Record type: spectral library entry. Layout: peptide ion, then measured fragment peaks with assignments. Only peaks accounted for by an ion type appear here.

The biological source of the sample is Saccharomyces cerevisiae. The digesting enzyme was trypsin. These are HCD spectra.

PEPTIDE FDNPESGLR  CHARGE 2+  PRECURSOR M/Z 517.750
120.081;100 F immonium
158.093;11 y1-NH3
175.120;50 y1
235.110;12 a2
263.105;20 b2
288.206;12 y2
329.682;12 y6++
432.254;9 y4
658.355;37 y6
772.407;17 y7
Confidence: 0.99

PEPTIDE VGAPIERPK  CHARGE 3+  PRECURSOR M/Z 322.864
101.072;28 internal-GA-CO
129.067;9 internal-GA
129.103;16 a2
157.098;9 b2
370.229;100 y6++
400.268;10 y3
529.310;66 y4
642.397;49 y5
739.450;37 y6
Confidence: 0.99